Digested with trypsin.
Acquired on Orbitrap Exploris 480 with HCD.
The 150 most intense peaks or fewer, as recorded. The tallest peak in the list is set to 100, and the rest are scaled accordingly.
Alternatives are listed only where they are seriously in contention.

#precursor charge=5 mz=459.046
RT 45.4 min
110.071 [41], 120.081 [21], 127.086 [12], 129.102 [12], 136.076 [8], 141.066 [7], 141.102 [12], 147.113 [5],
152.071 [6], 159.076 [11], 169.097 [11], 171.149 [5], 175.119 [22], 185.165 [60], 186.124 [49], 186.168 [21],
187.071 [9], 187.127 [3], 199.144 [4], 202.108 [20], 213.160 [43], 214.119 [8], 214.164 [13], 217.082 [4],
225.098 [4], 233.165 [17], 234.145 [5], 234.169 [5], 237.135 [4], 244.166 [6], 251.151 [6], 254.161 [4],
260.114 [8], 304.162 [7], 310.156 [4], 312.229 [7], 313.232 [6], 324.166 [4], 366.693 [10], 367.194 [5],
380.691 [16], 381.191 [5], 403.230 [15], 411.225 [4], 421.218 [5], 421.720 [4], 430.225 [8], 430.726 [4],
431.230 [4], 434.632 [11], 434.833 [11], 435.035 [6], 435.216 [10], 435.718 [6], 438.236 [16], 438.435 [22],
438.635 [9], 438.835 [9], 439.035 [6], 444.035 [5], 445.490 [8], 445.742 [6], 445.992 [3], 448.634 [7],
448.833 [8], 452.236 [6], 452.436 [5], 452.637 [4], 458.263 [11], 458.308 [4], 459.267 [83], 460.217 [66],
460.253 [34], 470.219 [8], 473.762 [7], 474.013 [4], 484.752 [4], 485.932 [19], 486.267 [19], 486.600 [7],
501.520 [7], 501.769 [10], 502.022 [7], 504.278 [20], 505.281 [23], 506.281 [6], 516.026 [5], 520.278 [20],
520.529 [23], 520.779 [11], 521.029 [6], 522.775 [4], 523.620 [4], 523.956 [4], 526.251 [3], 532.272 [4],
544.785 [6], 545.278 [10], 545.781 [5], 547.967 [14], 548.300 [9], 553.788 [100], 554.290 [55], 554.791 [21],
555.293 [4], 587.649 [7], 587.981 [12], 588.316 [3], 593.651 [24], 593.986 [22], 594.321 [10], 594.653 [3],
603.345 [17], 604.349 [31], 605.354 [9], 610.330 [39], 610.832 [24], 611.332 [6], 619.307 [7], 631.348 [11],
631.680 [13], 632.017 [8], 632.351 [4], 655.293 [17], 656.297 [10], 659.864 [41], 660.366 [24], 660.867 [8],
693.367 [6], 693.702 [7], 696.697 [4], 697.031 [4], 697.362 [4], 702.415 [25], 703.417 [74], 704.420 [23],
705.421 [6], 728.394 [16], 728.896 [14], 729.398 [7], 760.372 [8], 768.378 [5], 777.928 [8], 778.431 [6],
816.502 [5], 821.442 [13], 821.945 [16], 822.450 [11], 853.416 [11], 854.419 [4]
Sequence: NVGELHSVHVIPRPHSEVER 99%
PTMs: none | Explained intensity: 39%
Labelled peaks: [(175.119, "y1"), (304.162, "y2"), (403.230, "y3"), (532.272, "y4"), (619.307, "y5"), (310.156, "y5++"), (853.416, "y7"), (553.788, "y9++"), (610.330, "y10++"), (659.864, "y11++"), (728.394, "y12++"), (485.932, "y12+++"), (777.928, "y13++"), (821.442, "y14++"), (547.967, "y14+++"), (593.651, "y15+++"), (631.348, "y16+++"), (693.367, "y18+++"), (214.119, "b2"), (544.785, "y9-H2O++"), (545.278, "y9-NH3++"), (186.124, "a2"), (324.166, "int. HSV"), (110.071, "immonium H"), (187.127, "a2 isotope"), (486.267, "y12+++ isotope"), (486.600, "y12+++ 2nd isotope"), (545.781, "y9-NH3++ isotope"), (548.300, "y14+++ isotope"), (554.290, "y9++ isotope"), (554.791, "y9++ 2nd isotope"), (555.293, "y9++ 3rd isotope"), (593.986, "y15+++ isotope"), (594.321, "y15+++ 2nd isotope"), (594.653, "y15+++ 3rd isotope"), (610.832, "y10++ isotope"), (611.332, "y10++ 2nd isotope"), (631.680, "y16+++ isotope"), (632.017, "y16+++ 2nd isotope"), (632.351, "y16+++ 3rd isotope"), (660.366, "y11++ isotope"), (660.867, "y11++ 2nd isotope"), (693.702, "y18+++ isotope"), (728.896, "y12++ isotope"), (729.398, "y12++ 2nd isotope"), (778.431, "y13++ isotope"), (821.945, "y14++ isotope"), (822.450, "y14++ 2nd isotope"), (854.419, "y7 isotope")]
Apparently also in the isolation window: VIVVGAAASK, 2+, precursor 457.79. Ions: y1 147.113, b2 213.160, y2 234.145, b3 312.229, y6 504.278, y7 603.345, y8 702.415